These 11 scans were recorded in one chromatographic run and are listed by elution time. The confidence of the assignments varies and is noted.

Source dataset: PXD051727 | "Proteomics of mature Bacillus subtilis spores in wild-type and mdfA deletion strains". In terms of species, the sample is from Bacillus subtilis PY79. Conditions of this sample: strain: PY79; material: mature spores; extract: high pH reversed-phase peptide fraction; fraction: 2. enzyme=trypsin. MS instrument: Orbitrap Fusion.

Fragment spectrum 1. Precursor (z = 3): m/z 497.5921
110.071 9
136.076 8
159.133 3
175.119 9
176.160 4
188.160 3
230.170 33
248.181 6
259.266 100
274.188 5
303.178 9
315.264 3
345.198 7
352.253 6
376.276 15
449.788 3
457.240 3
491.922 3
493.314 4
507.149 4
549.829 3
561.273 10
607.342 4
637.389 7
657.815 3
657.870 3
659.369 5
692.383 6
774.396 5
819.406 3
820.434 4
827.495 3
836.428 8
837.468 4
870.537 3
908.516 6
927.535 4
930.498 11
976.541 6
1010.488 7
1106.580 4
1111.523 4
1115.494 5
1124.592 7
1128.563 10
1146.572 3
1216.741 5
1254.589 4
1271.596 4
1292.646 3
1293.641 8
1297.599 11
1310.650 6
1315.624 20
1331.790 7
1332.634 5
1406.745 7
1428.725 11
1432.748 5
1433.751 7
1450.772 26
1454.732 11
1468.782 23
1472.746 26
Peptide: [+229.1629]-DTDRDNFK[+229.1629] + a sodium ion in place of a proton (+21.982 Da) (site open), about even
Peaks accounted for: 230.17 -> whole tag | 345.20 -> b1+ | 376.28 -> y1+ | 457.24 -> y5-NH3++ | 491.92 -> prec-NH3+++ | 561.27 -> b3+ | 637.39 -> y3+ | 774.40 -> y4+ | 930.50 -> y5+ | 1115.49 -> b7+ | 1128.56 -> y7-H2O+ | 1146.57 -> y7+

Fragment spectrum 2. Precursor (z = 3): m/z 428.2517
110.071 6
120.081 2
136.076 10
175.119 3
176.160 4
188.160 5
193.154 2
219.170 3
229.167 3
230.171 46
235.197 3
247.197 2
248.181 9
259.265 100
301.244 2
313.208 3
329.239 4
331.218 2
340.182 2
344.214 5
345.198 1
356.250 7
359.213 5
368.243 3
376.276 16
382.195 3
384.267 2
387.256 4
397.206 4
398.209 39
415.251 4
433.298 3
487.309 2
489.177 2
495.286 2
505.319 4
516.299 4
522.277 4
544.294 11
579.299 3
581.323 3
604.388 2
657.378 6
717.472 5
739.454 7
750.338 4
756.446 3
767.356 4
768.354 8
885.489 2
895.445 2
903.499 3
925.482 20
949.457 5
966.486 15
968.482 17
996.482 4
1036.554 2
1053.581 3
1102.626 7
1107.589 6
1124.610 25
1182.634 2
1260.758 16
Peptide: [+229.1629]-NAEIVEK[+229.1629] and a sodium ion in place of a proton (+21.982 Da), position not fixed by the fragments, about even
Peaks accounted for: 230.17 -> whole tag | 344.21 -> b1+ | 376.28 -> y1+ | 387.26 -> a2+ | 415.25 -> b2+ | 516.30 -> a3+ | 544.29 -> b3+ | 657.38 -> b4+ | 739.45 -> y4+ | 756.45 -> b5+

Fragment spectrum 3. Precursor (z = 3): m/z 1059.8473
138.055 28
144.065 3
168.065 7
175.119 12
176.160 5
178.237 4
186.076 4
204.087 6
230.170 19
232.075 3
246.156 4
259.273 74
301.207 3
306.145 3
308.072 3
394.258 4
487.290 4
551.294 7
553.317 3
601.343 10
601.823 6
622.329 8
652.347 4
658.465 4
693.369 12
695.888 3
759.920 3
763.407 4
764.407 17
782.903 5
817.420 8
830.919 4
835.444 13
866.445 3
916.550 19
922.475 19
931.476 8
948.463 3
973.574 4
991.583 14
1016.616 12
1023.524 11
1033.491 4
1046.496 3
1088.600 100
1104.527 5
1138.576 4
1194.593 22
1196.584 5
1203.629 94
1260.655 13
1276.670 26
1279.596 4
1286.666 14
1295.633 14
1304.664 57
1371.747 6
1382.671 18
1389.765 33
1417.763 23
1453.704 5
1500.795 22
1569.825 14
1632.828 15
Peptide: [+229.1629]-AK[+229.1629]EEGN[+0.9840]DTIM[+15.9949]C[+57.0215]ASTGNTSAAAAAYAAR, almost certain
PTMs: a TMT 6/10/11-plex tag on the N-terminus, a TMT 6/10/11-plex tag on K2, deamidation on N6, oxidation on M10 and carbamidomethylation on C11; Precursor mass error: +2.5 ppm; Share of listed intensity explained: 64%
Peaks accounted for: 175.12 -> y1+ | 230.17 -> whole tag | 232.08 -> C[+57.0215]A internal | 246.16 -> y2+ | 301.21 -> b1+ | 306.15 -> AAY internal | 308.07 -> M[+15.9949]C[+57.0215] internal | 394.26 -> b3++ | 487.29 -> b5++ | 551.29 -> y5+ | 622.33 -> y6+ | 658.47 -> b2+ | 693.37 -> y7+ | 764.41 -> y8+ | 782.90 -> b10++ | 835.44 -> y9+ | 916.55 -> b4+ | 922.48 -> y10+ | 973.57 -> b5+ | 1023.52 -> y11+ | 1088.60 -> b6+ | 1194.59 -> y13+ | 1203.63 -> b7+ | 1286.67 -> b8-H2O+ | 1295.63 -> y14+ | 1304.66 -> b8+ | 1382.67 -> y15+ | 1389.77 -> a9+ | 1417.76 -> b9+ | 1453.70 -> y16+ | 1500.80 -> b10-CH4SO+

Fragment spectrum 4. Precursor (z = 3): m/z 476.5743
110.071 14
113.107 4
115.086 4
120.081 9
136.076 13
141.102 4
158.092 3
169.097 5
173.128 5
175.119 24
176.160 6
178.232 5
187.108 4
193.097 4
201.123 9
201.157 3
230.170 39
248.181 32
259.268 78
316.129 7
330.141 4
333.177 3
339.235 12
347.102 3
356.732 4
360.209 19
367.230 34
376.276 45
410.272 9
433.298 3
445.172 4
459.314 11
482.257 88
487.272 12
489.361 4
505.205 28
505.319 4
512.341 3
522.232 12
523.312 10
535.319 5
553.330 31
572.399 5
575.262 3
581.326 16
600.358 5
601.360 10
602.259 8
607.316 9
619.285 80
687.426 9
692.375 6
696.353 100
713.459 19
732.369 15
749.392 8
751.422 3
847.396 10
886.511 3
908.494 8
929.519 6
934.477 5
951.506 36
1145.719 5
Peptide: [+229.1629]-HDVDLPW[+31.9898]ER, highly likely
PTMs: a TMT 6/10/11-plex tag on the N-terminus and dioxidation on W7; Precursor mass error: -2.3 ppm; Share of listed intensity explained: 53%
Peaks accounted for: 110.07 -> imm H | 158.09 -> y1-NH3+ | 175.12 -> y1+ | 230.17 -> whole tag | 316.13 -> PW[+31.9898] internal | 339.24 -> a1+ | 367.23 -> b1+ | 445.17 -> PW[+31.9898]E internal | 482.26 -> b2+ | 505.21 -> y3-NH3+ | 522.23 -> y3+ | 553.33 -> a3+ | 581.33 -> b3+ | 602.26 -> y4-NH3+ | 619.29 -> y4+ | 696.35 -> b4+ | 732.37 -> y5+ | 847.40 -> y6+

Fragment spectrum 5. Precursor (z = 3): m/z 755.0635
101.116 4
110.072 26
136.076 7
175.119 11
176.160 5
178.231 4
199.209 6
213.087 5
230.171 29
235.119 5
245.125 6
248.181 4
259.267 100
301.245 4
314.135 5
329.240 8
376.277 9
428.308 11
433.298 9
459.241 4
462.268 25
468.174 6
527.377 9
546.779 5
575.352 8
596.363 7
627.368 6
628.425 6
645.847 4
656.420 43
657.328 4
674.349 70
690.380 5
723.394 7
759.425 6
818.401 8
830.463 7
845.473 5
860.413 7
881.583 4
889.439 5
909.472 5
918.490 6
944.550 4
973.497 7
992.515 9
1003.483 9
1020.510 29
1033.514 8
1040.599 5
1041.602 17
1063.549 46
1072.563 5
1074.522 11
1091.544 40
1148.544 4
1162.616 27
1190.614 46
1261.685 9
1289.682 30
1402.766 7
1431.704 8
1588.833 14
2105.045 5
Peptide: [+229.1629]-NDRYGANAVVIADPDTVSR picked at isotope +1, almost certain
PTMs: a TMT 6/10/11-plex tag on the N-terminus; Share of listed intensity explained: 55%
Peaks accounted for: 136.08 -> imm Y | 175.12 -> y1+ | 213.09 -> DP internal | 230.17 -> whole tag | 245.13 -> y2-NH3+ | 314.14 -> PDT internal | 459.24 -> b2+ | 462.27 -> y4+ | 657.33 -> y6-NH3+ | 674.35 -> y6+ | 818.40 -> b5-NH3+ | 860.41 -> y8+ | 889.44 -> b6-NH3+ | 973.50 -> y9+ | 992.52 -> a7+ | 1003.48 -> b7-NH3+ | 1020.51 -> b7+ | 1063.55 -> a8+ | 1072.56 -> y10+ | 1074.52 -> b8-NH3+ | 1091.54 -> b8+ | 1162.62 -> a9+ | 1190.61 -> b9+ | 1261.69 -> a10+ | 1289.68 -> b10+ | 1402.77 -> b11+ | 1588.83 -> b13+

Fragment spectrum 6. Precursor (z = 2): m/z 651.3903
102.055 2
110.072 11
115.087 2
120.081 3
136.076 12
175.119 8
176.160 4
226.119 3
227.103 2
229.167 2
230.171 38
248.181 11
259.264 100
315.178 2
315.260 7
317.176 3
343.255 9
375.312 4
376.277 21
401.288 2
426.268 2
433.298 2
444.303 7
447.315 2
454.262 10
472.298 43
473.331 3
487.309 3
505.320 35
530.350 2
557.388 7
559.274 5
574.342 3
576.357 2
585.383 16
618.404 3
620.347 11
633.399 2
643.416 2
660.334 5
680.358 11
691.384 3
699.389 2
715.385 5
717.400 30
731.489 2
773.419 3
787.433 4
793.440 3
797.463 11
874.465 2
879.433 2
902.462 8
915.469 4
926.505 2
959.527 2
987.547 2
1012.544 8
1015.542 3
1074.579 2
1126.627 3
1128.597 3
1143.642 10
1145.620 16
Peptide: [+229.1629]-LEIPN[+0.9840]EK[+229.1629], almost certain
PTMs: a TMT 6/10/11-plex tag on the N-terminus, deamidation on N5 and a TMT 6/10/11-plex tag on K7; Precursor mass error: +1.3 ppm; Share of listed intensity explained: 45%
Peaks accounted for: 102.06 -> imm E | 230.17 -> whole tag | 315.26 -> a1+ | 343.26 -> b1+ | 376.28 -> y1+ | 444.30 -> a2+ | 472.30 -> b2+ | 487.31 -> y2-H2O+ | 505.32 -> y2+ | 557.39 -> a3+ | 585.38 -> b3+ | 620.35 -> y3+ | 699.39 -> y4-H2O+ | 717.40 -> y4+ | 797.46 -> b5+ | 926.51 -> b6+ | 959.53 -> y6+

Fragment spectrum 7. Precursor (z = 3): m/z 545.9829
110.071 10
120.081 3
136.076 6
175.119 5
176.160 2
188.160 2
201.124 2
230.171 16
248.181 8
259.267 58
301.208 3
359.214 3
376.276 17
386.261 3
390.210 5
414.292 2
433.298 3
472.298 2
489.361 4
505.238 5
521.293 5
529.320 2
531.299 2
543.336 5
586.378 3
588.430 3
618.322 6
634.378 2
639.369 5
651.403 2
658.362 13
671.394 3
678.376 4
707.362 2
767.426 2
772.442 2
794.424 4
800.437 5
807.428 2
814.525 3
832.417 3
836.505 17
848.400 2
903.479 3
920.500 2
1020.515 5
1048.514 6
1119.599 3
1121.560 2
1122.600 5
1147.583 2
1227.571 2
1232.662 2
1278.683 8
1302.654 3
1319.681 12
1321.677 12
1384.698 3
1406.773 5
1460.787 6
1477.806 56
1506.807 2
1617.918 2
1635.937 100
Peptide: [+229.1629]-ELAQEPEVLK[+229.1629], carrying a sodium ion in place of a proton (+21.982 Da) at an undetermined site, about even
Peaks accounted for: 230.17 -> whole tag | 359.21 -> b1+ | 376.28 -> y1+ | 472.30 -> b2+ | 489.36 -> y2+ | 543.34 -> b3+ | 588.43 -> y3+ | 639.37 -> y9++ | 671.39 -> b4+ | 772.44 -> a5+ | 800.44 -> b5+ | 836.51 -> y5+ | 1020.52 -> a7+ | 1048.51 -> b7+ | 1147.58 -> b8+ | 1635.94 -> prec+

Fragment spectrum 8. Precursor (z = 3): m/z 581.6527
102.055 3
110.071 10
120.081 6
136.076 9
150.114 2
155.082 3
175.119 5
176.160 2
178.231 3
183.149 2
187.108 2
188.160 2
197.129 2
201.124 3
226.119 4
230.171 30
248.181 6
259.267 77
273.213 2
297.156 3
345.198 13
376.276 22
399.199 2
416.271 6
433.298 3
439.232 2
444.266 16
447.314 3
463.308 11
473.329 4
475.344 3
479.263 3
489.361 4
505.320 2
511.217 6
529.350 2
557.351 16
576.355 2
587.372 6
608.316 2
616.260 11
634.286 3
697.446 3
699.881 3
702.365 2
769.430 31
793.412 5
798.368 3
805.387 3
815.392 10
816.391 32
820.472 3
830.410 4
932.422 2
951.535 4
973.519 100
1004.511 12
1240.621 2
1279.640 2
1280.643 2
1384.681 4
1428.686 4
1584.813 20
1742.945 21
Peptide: unidentified

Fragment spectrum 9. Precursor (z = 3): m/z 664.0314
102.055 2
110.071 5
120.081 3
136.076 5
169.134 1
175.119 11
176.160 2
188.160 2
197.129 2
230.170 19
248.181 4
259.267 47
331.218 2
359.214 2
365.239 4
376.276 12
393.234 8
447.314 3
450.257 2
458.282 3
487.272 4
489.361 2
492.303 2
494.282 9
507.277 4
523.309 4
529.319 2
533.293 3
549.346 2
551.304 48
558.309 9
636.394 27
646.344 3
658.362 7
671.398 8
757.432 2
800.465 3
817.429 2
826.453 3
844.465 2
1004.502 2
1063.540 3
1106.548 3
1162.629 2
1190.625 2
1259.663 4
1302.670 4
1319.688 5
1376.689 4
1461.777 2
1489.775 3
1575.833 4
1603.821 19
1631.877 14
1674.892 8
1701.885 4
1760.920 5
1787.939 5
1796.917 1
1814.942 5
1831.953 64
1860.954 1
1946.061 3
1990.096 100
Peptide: [+229.1629]-EGAALPVTAEEGINVIR plus a sodium ion in place of a proton (+21.982 Da), site not determined, highly likely
Peaks accounted for: 102.06 -> imm E | 175.12 -> y1+ | 230.17 -> whole tag | 331.22 -> a1+ | 359.21 -> b1+ | 487.27 -> b3+ | 558.31 -> b4+ | 658.36 -> prec-NH3+++ | 671.40 -> b5+ | 800.47 -> y7+ | 1106.55 -> y10-NH3+ | 1162.63 -> a10+ | 1190.63 -> b10+ | 1302.67 -> y12-NH3+ | 1376.69 -> b12+ | 1461.78 -> a13+ | 1489.78 -> b13+ | 1575.83 -> a14+ | 1603.82 -> b14+ | 1631.88 -> y16+

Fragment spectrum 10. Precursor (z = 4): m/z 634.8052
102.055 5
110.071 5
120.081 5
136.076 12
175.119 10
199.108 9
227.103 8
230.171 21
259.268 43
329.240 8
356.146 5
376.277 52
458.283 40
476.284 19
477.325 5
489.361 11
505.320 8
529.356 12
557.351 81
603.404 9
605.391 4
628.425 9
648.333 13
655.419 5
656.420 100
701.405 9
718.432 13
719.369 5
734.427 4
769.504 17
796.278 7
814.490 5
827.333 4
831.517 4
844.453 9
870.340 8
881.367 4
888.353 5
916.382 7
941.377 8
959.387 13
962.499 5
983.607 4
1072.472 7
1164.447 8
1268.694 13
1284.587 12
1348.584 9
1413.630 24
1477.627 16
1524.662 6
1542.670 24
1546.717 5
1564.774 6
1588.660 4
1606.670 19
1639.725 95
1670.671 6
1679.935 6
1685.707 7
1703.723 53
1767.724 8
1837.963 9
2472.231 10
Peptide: [+229.1629]-VEVVIPEEYMGDIM[+15.9949]GDITSR + a potassium ion in place of a proton (+37.956 Da) (site open), less likely; [+229.1629]-VEVVIPEEYM[+15.9949]GDIMGDITSR + a potassium ion in place of a proton (+37.956 Da) (site open), less likely
The site of the modification is ambiguous.
Peaks accounted for (first sequence): 102.06 -> imm E | 136.08 -> imm Y | 175.12 -> y1+ | 230.17 -> whole tag | 329.24 -> b1+ | 458.28 -> b2+ | 476.28 -> y4+ | 529.36 -> a3+ | 557.35 -> b3+ | 628.43 -> a4+ | 648.33 -> y6+ | 656.42 -> b4+ | 769.50 -> b5+ | 844.45 -> y8-CH4SO+

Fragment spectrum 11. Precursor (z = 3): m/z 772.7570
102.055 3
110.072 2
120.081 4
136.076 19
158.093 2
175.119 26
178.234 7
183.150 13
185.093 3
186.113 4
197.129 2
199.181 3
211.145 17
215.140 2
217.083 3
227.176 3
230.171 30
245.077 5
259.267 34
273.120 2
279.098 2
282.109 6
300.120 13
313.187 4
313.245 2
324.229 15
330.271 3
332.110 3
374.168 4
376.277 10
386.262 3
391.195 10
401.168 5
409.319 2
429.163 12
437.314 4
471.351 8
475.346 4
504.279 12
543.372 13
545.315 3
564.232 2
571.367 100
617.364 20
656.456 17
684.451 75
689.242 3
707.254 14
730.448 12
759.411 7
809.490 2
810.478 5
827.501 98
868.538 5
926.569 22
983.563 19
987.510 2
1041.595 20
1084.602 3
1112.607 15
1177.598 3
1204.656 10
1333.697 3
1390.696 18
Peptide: [+229.1629]-LK[+100.0160]LPSDEYDVPLLITDR, highly likely
PTMs: a TMT 6/10/11-plex tag on the N-terminus and succinylation on K2; Precursor mass error: +1.2 ppm; Share of listed intensity explained: 86%
Peaks accounted for: 102.06 -> imm E | 136.08 -> imm Y | 158.09 -> y1-NH3+ | 175.12 -> y1+ | 183.15 -> LP-CO internal | 185.09 -> PS internal | 197.13 -> VP internal | 199.18 -> LL-CO internal | 211.15 -> LP internal | 215.14 -> IT internal | 217.08 -> TD internal | 227.18 -> LL internal | 230.17 -> whole tag | 245.08 -> DE internal | 273.12 -> y2-NH3+ | 279.10 -> YD internal | 282.11 -> PSD-H2O internal | 300.12 -> PSD internal | 324.23 -> PLL internal | 332.11 -> SDE internal | 374.17 -> y3-NH3+ | 391.20 -> y3+ | 429.16 -> PSDE internal | 437.31 -> PLLI internal | 504.28 -> y4+ | 543.37 -> a2+ | 571.37 -> b2+ | 617.36 -> y5+ | 656.46 -> a3+ | 684.45 -> b3+ | 707.25 -> PSDEYD internal | 730.45 -> y6+ | 809.49 -> y7-H2O+ | 810.48 -> y7-NH3+ | 827.50 -> y7+ | 868.54 -> b5+ | 926.57 -> y8+ | 983.56 -> b6+ | 987.51 -> y16++ | 1041.60 -> y9+ | 1112.61 -> b7+ | 1204.66 -> y10+ | 1333.70 -> y11+ | 1390.70 -> b9+